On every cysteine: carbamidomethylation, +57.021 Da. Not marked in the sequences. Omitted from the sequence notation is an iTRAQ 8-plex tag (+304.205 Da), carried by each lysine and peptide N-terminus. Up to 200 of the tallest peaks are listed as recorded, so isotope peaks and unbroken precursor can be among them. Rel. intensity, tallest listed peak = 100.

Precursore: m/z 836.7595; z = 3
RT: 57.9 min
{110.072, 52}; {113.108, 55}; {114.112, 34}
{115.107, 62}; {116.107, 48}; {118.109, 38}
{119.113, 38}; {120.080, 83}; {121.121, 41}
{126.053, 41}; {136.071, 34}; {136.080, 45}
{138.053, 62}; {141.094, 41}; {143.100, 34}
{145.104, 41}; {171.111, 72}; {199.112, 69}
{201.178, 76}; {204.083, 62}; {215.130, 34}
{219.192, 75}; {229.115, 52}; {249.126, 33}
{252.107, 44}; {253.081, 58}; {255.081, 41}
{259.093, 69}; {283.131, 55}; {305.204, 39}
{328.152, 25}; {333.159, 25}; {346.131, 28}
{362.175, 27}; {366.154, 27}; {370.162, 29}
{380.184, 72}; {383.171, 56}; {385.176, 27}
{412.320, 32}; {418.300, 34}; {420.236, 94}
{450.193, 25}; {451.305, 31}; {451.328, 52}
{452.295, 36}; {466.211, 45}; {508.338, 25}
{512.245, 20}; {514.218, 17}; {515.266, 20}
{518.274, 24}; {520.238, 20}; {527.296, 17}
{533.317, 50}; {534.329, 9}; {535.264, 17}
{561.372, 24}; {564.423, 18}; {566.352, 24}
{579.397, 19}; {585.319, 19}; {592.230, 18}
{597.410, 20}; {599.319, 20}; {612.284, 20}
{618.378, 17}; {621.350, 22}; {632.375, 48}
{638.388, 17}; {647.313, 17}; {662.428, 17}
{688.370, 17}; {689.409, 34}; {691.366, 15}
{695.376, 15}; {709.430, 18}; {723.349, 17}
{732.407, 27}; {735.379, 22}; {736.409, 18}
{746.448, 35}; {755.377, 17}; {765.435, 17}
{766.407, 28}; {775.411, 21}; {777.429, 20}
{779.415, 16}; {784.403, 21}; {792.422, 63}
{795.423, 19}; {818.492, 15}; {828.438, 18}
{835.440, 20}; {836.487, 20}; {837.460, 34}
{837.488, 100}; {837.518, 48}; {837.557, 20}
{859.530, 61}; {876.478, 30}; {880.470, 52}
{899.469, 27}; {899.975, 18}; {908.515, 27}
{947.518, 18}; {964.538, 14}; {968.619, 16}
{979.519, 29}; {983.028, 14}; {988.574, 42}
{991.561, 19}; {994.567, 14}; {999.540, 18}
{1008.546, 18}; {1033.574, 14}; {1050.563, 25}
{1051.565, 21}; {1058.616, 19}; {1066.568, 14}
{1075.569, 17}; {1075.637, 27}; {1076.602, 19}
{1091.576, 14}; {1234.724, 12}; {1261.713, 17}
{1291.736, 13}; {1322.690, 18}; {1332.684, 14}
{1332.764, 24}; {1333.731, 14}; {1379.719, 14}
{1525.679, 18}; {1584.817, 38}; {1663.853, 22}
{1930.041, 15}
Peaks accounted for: 283.13 y2, 380.18 y3, 420.24 b1, 533.32 b2, 689.41 b4, 746.45 b5, 859.53 b6, 988.57 b7, 735.38 b11^2, 792.42 b12^2, 899.47 b14^2, 362.18 y3-H2O, 110.07 Imm-H, 113.11 reporter ion, 114.11 reporter ion, 115.11 reporter ion, 116.11 reporter ion, 118.11 reporter ion, 119.11 reporter ion, 121.12 reporter ion, 899.98 b14^2 isotope
Ranked matches:
1. DIVGGLESWAHNVDPSFPTY	very strong
PTMs: only the fixed ones; Chemical formula: C108[13C]7H166N27[15N]O35; Monoisotopic mass: 2507.2276 Da; Bonds covered: 11 of 19; Precursor neutral mass: 2507.257 Da

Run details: Sample: Arachis hypogaea. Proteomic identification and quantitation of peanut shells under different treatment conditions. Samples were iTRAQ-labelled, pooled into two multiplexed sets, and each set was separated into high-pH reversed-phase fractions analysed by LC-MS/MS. Sample details: run type: fraction series; material: shell; extract: high-pH reversed-phase peptide fraction; itraq channels: mixed treatment conditions. Enzyme: trypsin. MS/MS acquired on TripleTOF 5600.